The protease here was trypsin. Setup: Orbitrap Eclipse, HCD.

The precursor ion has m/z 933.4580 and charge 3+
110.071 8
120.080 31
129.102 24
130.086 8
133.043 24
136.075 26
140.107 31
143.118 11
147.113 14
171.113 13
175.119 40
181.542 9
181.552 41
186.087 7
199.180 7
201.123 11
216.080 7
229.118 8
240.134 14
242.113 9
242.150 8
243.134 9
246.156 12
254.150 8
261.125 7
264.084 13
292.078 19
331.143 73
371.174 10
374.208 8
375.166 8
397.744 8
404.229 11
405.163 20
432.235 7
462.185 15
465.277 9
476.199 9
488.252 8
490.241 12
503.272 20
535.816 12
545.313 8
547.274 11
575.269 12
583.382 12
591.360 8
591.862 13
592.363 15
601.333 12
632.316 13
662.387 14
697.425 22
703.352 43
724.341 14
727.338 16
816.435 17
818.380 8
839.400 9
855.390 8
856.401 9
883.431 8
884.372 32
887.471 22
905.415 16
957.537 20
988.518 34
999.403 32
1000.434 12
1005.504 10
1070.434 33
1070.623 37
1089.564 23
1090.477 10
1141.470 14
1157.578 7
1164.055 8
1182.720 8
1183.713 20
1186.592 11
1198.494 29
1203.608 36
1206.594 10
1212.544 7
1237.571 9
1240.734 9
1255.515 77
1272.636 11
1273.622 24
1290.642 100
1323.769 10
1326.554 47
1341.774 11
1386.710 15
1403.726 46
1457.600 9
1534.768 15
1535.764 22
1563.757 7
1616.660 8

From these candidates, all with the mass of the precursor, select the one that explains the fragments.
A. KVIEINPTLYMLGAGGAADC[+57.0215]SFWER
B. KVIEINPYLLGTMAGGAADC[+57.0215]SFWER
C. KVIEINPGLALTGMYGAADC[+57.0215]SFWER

Answer: B
Matching b and y ions: 13 for A, 21 for B and 11 for C.

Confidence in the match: confident, 99%
Fragment matches:
m/z 120.080: imm F
m/z 133.043: imm C(cam)
m/z 136.075: imm Y
m/z 175.119: y1
m/z 186.087: int. AGG
m/z 374.208: int. PYL
m/z 375.166: int. NPY
m/z 397.744: b7(2+)
m/z 488.252: int. INPY
m/z 490.241: y3
m/z 535.816: b9(2+)
m/z 583.382: b5
m/z 592.363: b10(2+)
m/z 662.387: b12-18(2+)
m/z 697.425: b6
m/z 724.341: y5
m/z 884.372: y6
m/z 957.537: b8
m/z 999.403: y7
m/z 1070.434: y8
m/z 1070.623: b9
m/z 1141.470: y9
m/z 1183.713: b10
m/z 1198.494: y10
m/z 1240.734: b11
m/z 1255.515: y11
m/z 1323.769: b12-18
m/z 1326.554: y12
m/z 1341.774: b12
m/z 1457.600: y13